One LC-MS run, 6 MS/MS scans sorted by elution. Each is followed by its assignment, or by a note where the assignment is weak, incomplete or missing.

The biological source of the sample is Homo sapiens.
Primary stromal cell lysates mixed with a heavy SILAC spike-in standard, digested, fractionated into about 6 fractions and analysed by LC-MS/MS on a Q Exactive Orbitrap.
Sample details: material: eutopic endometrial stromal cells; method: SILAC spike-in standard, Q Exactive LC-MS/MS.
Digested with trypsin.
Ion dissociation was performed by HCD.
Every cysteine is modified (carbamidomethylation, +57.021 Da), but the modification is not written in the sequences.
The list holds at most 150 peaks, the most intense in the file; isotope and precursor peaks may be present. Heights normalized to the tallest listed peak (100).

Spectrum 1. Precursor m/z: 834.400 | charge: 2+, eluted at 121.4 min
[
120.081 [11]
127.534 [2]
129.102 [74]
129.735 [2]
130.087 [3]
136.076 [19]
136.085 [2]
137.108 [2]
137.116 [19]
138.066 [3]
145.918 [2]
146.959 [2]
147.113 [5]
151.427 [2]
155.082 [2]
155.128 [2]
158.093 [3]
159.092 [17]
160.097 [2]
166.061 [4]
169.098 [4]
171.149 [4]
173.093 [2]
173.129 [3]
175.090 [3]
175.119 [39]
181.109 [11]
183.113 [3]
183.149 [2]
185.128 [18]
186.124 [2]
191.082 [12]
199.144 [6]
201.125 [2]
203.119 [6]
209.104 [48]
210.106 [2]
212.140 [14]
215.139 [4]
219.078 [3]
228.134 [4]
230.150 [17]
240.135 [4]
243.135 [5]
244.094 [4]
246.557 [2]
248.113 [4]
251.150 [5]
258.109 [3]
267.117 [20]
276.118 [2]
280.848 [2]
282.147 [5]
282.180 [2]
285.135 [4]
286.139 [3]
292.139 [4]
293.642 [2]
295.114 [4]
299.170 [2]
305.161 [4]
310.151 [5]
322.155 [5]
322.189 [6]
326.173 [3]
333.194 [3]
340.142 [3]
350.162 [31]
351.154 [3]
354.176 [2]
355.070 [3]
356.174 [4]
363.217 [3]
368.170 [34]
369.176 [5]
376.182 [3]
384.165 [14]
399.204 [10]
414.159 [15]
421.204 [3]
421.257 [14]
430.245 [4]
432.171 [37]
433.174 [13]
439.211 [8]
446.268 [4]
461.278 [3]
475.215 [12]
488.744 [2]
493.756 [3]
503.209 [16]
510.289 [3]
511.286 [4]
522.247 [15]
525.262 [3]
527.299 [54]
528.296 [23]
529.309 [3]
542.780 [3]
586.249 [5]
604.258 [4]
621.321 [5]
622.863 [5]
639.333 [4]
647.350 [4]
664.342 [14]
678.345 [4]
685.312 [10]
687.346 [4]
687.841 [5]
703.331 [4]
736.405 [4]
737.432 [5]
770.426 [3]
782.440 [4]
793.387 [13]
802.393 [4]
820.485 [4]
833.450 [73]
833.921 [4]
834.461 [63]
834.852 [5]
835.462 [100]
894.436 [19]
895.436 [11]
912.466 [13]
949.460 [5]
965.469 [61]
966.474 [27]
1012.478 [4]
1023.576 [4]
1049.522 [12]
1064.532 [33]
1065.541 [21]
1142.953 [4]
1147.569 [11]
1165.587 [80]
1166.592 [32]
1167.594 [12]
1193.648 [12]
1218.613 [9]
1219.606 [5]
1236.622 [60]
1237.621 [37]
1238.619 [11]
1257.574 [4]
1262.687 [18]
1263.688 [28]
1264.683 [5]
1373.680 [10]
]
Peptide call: M(+15.99)FHATVATENEVFR (secure)
Backbone bonds with an ion: 11 of 13
From protein: Gamma-interferon-inducible protein 16 (IFI16, Q16666)
Taxon: Homo sapiens
Stretches of unproven order: M1-F2, N10-E11
Interpreted peaks:
  120.081 imm F
  155.082 int(AT-H2O)
  158.093 y1-NH3+
  173.093 int(AT)
  173.129 int(TV-CO)
  175.119 y1+
  181.109 int(HA-CO)
  183.113 int(TV-H2O)
  201.125 int(TV)
  209.104 int(HA)
  210.106 int(HA) isotope
  244.094 int(EN)
  267.117 a2+
  285.135 int(FH)
  292.139 int(HAT-H2O)
  295.114 b2+
  305.161 y2-NH3+
  310.151 int(HAT)
  322.189 y2+
  356.174 int(FHA)
  368.170 b3-CH4SO+
  369.176 b3-CH4SO+ isotope
  414.159 b3-H2O+
  421.257 y3+
  432.171 b3+
  433.174 b3+ isotope
  439.211 y7-NH3++
  475.215 a4+
  503.209 b4+
  586.249 b5-H2O+
  604.258 b5+
  664.342 y5+
  678.345 y12-H2O++
  685.312 b6-H2O+
  687.346 y12++
  703.331 b6+
  793.387 y6+
  894.436 y7+
  895.436 y7+ isotope
  965.469 y8+
  966.474 y8+ isotope
  1064.532 y9+
  1065.541 y9+ isotope
  1147.569 y10-H2O+
  1165.587 y10+
  1166.592 y10+ isotope
  1167.594 y10+ 2nd isotope
  1218.613 y11-H2O+
  1219.606 y11-H2O+ isotope
  1236.622 y11+
  1237.621 y11+ isotope
  1238.619 y11+ 2nd isotope
  1373.680 y12+

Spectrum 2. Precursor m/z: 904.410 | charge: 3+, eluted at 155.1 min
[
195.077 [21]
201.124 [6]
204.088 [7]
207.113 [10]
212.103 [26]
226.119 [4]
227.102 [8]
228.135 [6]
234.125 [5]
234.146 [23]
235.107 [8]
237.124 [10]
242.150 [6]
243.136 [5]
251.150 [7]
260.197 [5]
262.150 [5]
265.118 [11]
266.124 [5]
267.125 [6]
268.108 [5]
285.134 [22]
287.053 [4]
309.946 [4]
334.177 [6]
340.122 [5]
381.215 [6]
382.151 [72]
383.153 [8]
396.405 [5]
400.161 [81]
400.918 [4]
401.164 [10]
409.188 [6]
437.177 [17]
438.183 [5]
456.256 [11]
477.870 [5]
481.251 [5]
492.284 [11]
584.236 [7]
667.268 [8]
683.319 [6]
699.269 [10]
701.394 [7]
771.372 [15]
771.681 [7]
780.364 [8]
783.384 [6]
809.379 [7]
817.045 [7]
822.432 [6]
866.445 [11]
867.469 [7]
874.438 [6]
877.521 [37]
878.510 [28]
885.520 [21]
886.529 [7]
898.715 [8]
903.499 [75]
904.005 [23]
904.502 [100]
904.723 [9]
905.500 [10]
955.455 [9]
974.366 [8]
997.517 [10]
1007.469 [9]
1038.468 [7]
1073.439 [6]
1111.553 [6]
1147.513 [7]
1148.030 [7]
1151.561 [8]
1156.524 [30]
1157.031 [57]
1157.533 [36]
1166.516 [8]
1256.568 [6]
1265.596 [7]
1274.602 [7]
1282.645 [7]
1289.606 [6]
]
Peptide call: DFHPSDHTELEEYRPEFSNFSK (probable)
Backbone bonds with an ion: 8 of 21
From protein: Protein mono-ADP-ribosyltransferase PARP4 (PARP4, Q9UKK3)
Taxon: Homo sapiens
Stretches of unproven order: D1-H3, P4-S5, H7-E12, P15-N19, S21-K22
Interpreted peaks:
  234.146 y2+
  235.107 a2+
  340.122 int(SDH)
  381.215 y3+
  382.151 b3-H2O+
  383.153 b3-H2O+ isotope
  400.161 b3+
  401.164 b3+ isotope
  437.177 int(HPSD)
  438.183 int(HPSD) isotope
  584.236 b5+
  667.268 int(PSDHTE)
  699.269 b6+
  898.715 parent-NH3+++
  955.455 y8+
  1111.553 y9+
  1147.513 y19-H2O++
  1148.030 y19-NH3++
  1156.524 y19++
  1157.031 y19++ isotope
  1157.533 y19++ 2nd isotope
  1274.602 y10+
  1289.606 y21-H2O++

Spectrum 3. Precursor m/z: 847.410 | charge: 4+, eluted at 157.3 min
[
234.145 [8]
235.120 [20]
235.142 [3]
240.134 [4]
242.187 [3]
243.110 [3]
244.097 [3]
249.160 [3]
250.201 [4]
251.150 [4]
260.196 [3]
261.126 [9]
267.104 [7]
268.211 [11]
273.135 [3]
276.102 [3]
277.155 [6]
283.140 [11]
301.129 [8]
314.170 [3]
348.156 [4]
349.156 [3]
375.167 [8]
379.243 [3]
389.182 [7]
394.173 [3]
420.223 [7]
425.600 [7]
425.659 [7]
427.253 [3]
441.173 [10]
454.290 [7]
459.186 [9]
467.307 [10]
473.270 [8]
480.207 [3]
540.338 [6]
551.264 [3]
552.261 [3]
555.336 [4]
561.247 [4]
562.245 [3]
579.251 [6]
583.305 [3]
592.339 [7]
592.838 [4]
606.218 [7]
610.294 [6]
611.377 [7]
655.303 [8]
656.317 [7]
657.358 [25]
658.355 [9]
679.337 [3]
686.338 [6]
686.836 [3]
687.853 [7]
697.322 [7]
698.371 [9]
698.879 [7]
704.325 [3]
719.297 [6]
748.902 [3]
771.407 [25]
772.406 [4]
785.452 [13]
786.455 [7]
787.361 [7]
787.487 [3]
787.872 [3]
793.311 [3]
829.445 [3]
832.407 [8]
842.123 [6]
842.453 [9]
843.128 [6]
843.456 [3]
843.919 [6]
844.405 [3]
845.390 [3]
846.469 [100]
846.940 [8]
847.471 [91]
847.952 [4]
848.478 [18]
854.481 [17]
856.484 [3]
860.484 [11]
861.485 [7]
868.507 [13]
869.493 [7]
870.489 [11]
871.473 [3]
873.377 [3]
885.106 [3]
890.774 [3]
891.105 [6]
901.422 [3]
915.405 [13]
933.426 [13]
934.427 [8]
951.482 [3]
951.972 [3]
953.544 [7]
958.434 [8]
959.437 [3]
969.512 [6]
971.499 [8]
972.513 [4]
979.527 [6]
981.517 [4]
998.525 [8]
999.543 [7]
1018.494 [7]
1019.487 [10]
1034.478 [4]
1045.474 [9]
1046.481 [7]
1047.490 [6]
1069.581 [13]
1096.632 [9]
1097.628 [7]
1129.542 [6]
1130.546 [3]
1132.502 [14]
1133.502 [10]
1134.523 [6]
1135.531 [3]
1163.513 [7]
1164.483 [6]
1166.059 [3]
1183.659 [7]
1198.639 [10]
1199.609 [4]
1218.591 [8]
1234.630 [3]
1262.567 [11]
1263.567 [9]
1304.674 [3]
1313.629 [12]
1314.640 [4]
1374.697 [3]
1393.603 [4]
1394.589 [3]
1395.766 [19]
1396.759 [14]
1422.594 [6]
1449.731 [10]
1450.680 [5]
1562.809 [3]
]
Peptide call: AFQ(+0.98)YVETHGEVCPANWTPDSPTIKPSPAASK (probable)
Backbone bonds with an ion: 14 of 30
From protein: Thioredoxin-dependent peroxide reductase, mitochondrial (PRDX3, P30048)
Taxon: Homo sapiens
Stretches of unproven order: A1-Q3, Y4-V5, E6-G9, P13-W16, P18-D19, P21-I23, P25-S26, P27-A29, S30-K31
Interpreted peaks:
  234.145 y2+
  348.156 b3+
  473.270 y5+
  592.339 y12++
  592.838 y12++ isotope
  610.294 b5+
  657.358 y7+
  658.355 y7+ isotope
  698.371 y14++
  698.879 y14++ isotope
  748.902 y15++
  785.452 y8+
  786.455 y8+ isotope
  1034.478 b9+
  1096.632 y11+
  1097.628 y11+ isotope
  1129.542 parent+++
  1163.513 b10+
  1183.659 y12+
  1262.567 b11+
  1263.567 b11+ isotope
  1395.766 y14+
  1396.759 y14+ isotope
  1422.594 b12+

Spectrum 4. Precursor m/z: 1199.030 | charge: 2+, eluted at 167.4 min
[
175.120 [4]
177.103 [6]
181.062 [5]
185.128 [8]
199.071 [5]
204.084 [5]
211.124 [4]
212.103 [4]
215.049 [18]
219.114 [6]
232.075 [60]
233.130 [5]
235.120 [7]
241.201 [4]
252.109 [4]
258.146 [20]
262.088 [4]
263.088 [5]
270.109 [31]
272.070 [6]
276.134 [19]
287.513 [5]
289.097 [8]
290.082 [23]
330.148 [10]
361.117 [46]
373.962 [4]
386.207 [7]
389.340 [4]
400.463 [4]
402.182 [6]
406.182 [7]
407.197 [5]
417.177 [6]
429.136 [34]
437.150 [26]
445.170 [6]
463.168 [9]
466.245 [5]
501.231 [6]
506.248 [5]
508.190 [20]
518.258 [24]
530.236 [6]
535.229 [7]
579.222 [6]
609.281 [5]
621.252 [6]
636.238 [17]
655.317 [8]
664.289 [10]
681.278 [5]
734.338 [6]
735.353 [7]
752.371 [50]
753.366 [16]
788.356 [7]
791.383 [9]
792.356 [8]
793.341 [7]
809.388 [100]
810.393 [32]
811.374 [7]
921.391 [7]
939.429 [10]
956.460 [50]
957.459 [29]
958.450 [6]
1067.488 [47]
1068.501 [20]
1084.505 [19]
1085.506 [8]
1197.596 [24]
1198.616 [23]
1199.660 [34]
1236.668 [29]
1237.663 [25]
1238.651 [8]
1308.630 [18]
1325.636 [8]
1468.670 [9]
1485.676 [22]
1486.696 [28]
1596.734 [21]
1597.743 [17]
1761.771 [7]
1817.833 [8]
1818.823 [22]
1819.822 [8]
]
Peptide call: ACEFAGFQCQIQFGPHNEQK selected as M+1 (favoured) or ACEFAGFQ(+0.98)CQIQFGPHNEQK (outside chance)
A deamidated peptide is hard to tell from a heavier isotope of the unmodified one.
From protein: Talin-1 (TLN1, Q9Y490)
Taxon: Homo sapiens
Interpreted peaks, assuming the first:
  204.084 a2+
  219.114 int(FA)
  232.075 b2+
  235.120 int(PH)
  252.109 int(HN)
  258.146 y2-NH3+
  272.070 int(CE-H2O)
  276.134 int(FQ)
  289.097 int(QC)
  290.082 int(CE)
  361.117 b3+
  386.207 y3-H2O+
  402.182 int(CQI)
  406.182 int(GPHN)
  437.150 int(CEF)
  501.231 y4-NH3+
  508.190 b4+
  518.258 y4+
  530.236 int(QCQI)
  579.222 b5+
  636.238 b6+
  655.317 y5+
  734.338 y12-H2O++
  735.353 y6-NH3+
  752.371 y6+
  791.383 y7-H2O+
  792.356 y7-NH3+
  809.388 y7+
  810.393 y7+ isotope
  939.429 y8-NH3+
  956.460 y8+
  957.459 y8+ isotope
  1067.488 y9-NH3+
  1084.505 y9+
  1085.506 y9+ isotope
  1308.630 y11-NH3+
  1325.636 y11+
  1468.670 y12-NH3+
  1485.676 y12+
  1596.734 y13-NH3+
  1597.743 y13-NH3+ isotope
  1817.833 y15+
  1818.823 y15+ isotope
  1819.822 y15+ 2nd isotope

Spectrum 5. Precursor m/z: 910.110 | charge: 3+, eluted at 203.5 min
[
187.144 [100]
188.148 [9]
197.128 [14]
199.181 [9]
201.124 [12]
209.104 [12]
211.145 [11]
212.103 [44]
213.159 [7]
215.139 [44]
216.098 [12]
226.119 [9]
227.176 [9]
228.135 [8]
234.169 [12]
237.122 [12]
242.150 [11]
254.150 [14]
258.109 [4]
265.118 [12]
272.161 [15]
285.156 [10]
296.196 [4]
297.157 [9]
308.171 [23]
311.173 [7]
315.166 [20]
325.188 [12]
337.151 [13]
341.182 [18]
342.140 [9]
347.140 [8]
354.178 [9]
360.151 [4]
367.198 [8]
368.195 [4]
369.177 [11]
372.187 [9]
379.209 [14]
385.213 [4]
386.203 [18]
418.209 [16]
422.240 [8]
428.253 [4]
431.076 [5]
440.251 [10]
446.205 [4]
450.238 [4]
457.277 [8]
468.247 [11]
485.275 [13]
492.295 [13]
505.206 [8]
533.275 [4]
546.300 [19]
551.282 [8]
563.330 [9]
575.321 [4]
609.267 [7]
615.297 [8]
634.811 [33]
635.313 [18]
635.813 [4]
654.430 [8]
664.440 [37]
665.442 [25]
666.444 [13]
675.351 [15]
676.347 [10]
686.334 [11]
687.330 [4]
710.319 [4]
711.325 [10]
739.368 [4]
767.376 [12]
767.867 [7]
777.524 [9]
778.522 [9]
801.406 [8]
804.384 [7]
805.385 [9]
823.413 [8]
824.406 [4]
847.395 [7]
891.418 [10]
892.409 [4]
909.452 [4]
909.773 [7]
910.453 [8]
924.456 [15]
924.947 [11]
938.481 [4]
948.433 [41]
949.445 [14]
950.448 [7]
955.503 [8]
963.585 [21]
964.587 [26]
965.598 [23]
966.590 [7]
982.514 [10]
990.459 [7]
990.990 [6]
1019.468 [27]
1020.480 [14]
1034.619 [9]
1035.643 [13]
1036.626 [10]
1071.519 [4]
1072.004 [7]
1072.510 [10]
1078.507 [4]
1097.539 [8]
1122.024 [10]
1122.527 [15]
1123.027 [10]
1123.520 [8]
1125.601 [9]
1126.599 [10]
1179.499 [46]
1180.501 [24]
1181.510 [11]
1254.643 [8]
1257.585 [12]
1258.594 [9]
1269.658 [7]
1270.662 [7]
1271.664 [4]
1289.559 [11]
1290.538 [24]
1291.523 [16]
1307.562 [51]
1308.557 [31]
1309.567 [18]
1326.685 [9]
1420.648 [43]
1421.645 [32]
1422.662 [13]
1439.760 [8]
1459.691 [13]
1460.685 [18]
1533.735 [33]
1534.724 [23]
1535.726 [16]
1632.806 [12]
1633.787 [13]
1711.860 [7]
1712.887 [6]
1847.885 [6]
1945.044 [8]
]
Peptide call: TLGNVTYMSQVLIQCAGSEEKNER selected as M+1 (probable)
Backbone bonds with an ion: 18 of 23
From protein: Rho guanine nucleotide exchange factor 7 (ARHGEF7, Q14155)
Taxon: Homo sapiens
Stretches of unproven order: T1-L2, Y7-M8, S9-Q10, N22-R24
Interpreted peaks:
  187.144 a2+
  188.148 a2+ isotope
  197.128 b2-H2O+
  199.181 int(LI-CO)
  201.124 int(VT)
  213.159 int(VL)
  215.139 b2+
  216.098 int(SQ)
  227.176 int(LI)
  228.135 int(QV)
  237.122 int(TY-CO)
  242.150 int(IQ)
  254.150 b3-H2O+
  265.118 int(TY)
  272.161 b3+
  285.156 int(LGN)
  297.157 int(NVT-H2O)
  315.166 int(NVT)
  347.140 int(MSQ)
  354.178 int(EKN-H2O)
  368.195 b4-H2O+
  369.177 b4-NH3+
  372.187 int(EKN)
  386.203 b4+
  418.209 y3+
  428.253 int(SQVL)
  446.205 y7++
  457.277 a5+
  468.247 b5-NH3+
  485.275 b5+
  546.300 y4+
  675.351 y5+
  767.376 y13++
  804.384 y6+
  805.385 y6+ isotope
  891.418 y7+
  909.773 parent+++
  924.456 y16++
  948.433 y8+
  949.445 y8+ isotope
  950.448 y8+ 2nd isotope
  1019.468 y9+
  1020.480 y9+ isotope
  1071.519 y18++
  1122.024 y19++
  1122.527 y19++ isotope
  1123.027 y19++ 2nd isotope
  1123.520 y19++ 3rd isotope
  1179.499 y10+
  1180.501 y10+ isotope
  1181.510 y10+ 2nd isotope
  1289.559 y11-H2O+
  1290.538 y11-NH3+
  1307.562 y11+
  1308.557 y11+ isotope
  1309.567 y11+ 2nd isotope
  1420.648 y12+
  1421.645 y12+ isotope
  1533.735 y13+
  1632.806 y14+
  1847.885 y16+

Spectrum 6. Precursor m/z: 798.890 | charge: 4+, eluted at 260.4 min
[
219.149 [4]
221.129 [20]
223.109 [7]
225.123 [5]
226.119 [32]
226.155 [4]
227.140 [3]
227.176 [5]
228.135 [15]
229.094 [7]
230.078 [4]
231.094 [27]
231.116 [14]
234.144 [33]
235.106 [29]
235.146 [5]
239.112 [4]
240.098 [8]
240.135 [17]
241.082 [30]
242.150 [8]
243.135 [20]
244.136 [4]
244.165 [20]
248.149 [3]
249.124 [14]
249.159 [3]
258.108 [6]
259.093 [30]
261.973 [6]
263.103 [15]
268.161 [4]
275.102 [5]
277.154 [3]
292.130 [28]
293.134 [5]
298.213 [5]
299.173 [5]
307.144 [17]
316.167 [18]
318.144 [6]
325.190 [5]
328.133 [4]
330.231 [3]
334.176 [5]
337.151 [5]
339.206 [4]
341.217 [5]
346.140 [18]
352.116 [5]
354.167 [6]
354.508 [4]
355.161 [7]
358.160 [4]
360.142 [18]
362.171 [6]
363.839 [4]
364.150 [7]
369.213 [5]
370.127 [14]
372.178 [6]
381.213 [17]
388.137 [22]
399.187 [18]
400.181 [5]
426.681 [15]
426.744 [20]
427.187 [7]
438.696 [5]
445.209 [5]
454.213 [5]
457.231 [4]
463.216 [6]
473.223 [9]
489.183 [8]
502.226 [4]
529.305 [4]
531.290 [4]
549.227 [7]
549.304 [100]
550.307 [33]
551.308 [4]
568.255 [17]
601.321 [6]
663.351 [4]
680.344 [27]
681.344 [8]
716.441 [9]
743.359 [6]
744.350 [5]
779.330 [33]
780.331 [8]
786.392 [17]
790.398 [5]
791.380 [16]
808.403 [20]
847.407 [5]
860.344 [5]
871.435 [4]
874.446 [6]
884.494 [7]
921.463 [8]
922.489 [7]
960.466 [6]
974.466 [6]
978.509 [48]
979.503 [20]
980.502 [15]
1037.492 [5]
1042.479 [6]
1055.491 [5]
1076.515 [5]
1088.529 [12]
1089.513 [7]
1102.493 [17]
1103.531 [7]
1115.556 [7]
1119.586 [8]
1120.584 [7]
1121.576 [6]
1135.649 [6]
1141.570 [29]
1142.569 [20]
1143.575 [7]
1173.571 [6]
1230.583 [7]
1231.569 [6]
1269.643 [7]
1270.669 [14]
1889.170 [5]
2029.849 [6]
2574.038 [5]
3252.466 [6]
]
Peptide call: VDFTEEEINNMKTELEKYGIQMPAFSK selected as M+1 (uncertain) or VDFTEEEIN(+0.98)NMKTELEKYGIQMPAFSK (outside chance) or VDFTEEEINN(+0.98)MKTELEKYGIQMPAFSK (outside chance)
From protein: Ras GTPase-activating-like protein IQGAP1 (IQGAP1, P46940)
Taxon: Homo sapiens
Interpreted peaks, assuming the first:
  234.144 y2+
  235.146 y2+ isotope
  299.173 int(GIQ)
  316.167 int(PAF)
  334.176 a3+
  346.140 int(DFT-H2O)
  354.167 int(EEI-H2O)
  360.142 int(TEE)
  362.171 b3+
  364.150 int(DFT)
  370.127 int(EEE-H2O)
  372.178 int(EEI)
  381.213 y3+
  388.137 int(EEE)
  445.209 b4-H2O+
  463.216 b4+
  473.223 int(TELE)
  489.183 int(TEEE)
  531.290 y5-H2O+
  549.304 y5+
  550.307 y5+ isotope
  551.308 y5+ 2nd isotope
  680.344 y6+
  681.344 y6+ isotope
  790.398 y7-H2O+
  791.380 y7-NH3+
  808.403 y7+
  871.435 y15++
  978.509 y9+
  1141.570 y10+
  1142.569 y10+ isotope
  1143.575 y10+ 2nd isotope